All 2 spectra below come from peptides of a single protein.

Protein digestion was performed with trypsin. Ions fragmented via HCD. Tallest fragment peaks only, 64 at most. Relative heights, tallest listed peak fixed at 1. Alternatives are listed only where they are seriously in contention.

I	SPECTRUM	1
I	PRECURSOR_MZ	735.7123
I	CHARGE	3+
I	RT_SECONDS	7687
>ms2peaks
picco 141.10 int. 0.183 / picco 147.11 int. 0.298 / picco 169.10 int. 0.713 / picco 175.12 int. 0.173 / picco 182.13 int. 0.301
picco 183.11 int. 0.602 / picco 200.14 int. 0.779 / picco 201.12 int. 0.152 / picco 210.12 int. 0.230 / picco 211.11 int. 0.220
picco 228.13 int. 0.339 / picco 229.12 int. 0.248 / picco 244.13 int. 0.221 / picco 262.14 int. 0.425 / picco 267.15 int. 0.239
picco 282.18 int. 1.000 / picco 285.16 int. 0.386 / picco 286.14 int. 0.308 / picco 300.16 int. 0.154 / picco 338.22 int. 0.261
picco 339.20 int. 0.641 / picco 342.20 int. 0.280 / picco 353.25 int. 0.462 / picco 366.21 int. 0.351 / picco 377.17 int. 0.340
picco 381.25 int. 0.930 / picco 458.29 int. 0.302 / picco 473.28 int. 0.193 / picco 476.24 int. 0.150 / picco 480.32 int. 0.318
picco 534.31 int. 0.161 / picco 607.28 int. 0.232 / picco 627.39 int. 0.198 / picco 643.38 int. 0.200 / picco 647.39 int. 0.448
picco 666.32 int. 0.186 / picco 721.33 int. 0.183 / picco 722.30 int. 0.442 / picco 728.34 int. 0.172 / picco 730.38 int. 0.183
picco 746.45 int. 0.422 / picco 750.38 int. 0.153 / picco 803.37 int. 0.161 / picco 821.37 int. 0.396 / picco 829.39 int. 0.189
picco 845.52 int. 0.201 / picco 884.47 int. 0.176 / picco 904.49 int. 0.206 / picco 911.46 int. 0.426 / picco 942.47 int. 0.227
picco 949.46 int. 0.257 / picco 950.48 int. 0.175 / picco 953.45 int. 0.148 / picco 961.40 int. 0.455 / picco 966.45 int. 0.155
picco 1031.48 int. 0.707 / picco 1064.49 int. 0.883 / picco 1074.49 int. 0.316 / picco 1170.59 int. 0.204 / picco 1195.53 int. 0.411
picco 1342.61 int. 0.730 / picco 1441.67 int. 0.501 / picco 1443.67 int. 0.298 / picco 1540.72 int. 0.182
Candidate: QVGVPALVVFMN(deam)KVDMVDDK (confident)
What each peak is:
ion	m/z
int PA-CO	141.10
y1+	147.11
int PA	169.10
a2+	200.14
b2-H2O+	210.12
b2-NH3+	211.11
b2+	228.13
y2-H2O+	244.13
y2+	262.14
b3-H2O+	267.15
int PAL	282.18
b3+	285.16
b4-H2O+	366.21
y3+	377.17
int VPAL	381.25
y4+	476.24
int PALVV	480.32
b6-H2O+	534.31
y5+	607.28
int PALVVF	627.39
b7-H2O+	647.39
y12++	721.33
y6+	722.30
b8-H2O+	746.45
y7-H2O+	803.37
y7+	821.37
b9-H2O+	845.52
y16++	911.46
y8+	949.46
y9+	1064.49
y10+	1195.53
y11+	1342.61
y12+	1441.67
y13+	1540.72

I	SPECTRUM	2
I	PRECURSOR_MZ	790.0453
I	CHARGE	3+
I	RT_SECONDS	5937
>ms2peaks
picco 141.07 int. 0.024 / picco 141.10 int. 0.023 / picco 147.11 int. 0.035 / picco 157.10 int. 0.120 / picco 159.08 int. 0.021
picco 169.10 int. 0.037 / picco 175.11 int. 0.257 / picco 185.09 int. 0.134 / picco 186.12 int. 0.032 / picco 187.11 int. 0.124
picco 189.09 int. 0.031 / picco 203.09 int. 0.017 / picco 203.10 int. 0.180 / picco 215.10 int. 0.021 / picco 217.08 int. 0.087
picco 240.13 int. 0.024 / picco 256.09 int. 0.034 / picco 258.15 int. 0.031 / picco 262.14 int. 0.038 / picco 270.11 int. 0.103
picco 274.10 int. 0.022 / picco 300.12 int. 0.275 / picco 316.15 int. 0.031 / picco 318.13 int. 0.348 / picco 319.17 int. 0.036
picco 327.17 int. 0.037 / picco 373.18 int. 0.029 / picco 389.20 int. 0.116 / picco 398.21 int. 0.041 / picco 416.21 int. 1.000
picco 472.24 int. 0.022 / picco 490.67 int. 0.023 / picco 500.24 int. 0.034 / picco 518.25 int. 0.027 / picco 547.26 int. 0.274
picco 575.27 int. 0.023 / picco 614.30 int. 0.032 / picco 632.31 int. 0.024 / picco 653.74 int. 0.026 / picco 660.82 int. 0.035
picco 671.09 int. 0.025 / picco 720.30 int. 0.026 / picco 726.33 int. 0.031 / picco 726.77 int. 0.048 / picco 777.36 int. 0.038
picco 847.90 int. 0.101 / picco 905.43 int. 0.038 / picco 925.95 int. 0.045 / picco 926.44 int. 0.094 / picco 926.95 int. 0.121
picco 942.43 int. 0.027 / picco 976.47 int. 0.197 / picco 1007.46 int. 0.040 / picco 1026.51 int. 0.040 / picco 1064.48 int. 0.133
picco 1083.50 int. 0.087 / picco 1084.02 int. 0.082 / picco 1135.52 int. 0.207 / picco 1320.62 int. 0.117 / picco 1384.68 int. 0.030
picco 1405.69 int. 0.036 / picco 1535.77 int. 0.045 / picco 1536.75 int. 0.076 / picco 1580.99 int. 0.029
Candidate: TTDVTGVC(cam)TLK(cam)AGTEMVMPGDK (probable)
What each peak is:
ion	m/z
int TG-H2O	141.07
y1+	147.11
int GV	157.10
int TG	159.08
a2+	175.11
b2-H2O+	185.09
int TD-CO	189.09
b2+	203.10
int TD	217.08
int VTG-H2O	240.13
int VTG	258.15
y2+	262.14
int PGD	270.11
b3-H2O+	300.12
int TDV	316.15
b3+	318.13
y3+	319.17
y4-H2O+	398.21
y4+	416.21
b5-H2O+	500.24
b5+	518.25
y5+	547.26
b6+	575.27
y12++	660.82
y7+	777.36
y15++	847.90
y17++	925.95
y17++ M+1	926.44
y17++ M+2	926.95
y18++	976.47
y9+	1007.46
y10+	1064.48
y20++	1083.50
y11+	1135.52
y12+	1320.62

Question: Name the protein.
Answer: Elongation factor Tu (tuf, Q6MJ00, Bdellovibrio bacteriovorus).

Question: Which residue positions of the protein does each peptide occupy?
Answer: QVGVPALVVFMNKVDMVDDK (125-144), TTDVTGVCTLKAGTEMVMPGDK (337-358).

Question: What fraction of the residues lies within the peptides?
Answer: Coverage: 42 of 396 residues, 11%.